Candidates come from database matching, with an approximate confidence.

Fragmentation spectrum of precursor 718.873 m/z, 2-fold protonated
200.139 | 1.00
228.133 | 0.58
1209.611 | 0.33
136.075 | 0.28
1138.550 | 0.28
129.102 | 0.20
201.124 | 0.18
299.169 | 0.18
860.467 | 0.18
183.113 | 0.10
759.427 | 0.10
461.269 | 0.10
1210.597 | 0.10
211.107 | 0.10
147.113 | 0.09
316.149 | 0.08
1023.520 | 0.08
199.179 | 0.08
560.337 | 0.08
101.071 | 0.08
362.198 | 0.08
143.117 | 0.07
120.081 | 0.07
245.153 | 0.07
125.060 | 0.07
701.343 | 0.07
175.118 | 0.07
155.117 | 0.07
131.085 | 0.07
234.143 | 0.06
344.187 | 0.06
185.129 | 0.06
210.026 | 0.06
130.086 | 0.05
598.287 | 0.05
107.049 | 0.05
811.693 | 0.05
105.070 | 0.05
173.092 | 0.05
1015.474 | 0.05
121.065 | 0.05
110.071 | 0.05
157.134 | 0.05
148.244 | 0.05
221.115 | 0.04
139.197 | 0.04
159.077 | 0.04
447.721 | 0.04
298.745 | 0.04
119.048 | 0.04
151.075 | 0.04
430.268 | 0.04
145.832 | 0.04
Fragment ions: 147.113 -> y1; 234.143 -> y2; 362.198 -> y3; 461.269 -> y4; 560.337 -> y5; 759.427 -> y7; 860.467 -> y8; 1138.550 -> y10; 1209.611 -> y11; 228.133 -> b2; 299.169 -> b3; 129.102 -> y1-H2O; 130.086 -> y1-NH3; 344.187 -> y3-H2O; 211.107 -> b2-NH3; 200.139 -> a2; 157.134 -> LA-CO internal; 173.092 -> TA internal; 185.129 -> LA internal; 101.071 -> imm. Q; 136.075 -> imm. Y
Likeliest peptide: NLADYTAQVVQSK
Conf.: very high, 99%
Mods: none
Molecular formula: C62H101N17O22
Explained intensity: 66%
Cleavages seen: 9 of 12
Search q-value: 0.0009
Protein's organism: Dictyostelium discoideum
Precursor neutral mass: 1435.731 Da
Residues whose order the peaks leave open: N1-L2, D4-Y5, A7-Q8

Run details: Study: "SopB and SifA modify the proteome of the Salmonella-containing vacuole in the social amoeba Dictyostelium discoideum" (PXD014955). The study's record names Dictyostelium discoideum and Salmonella enterica subsp. enterica serovar Typhimurium str. 14028S. The protease here was trypsin. Acquisition details: instrument Q Exactive, fragmentation HCD.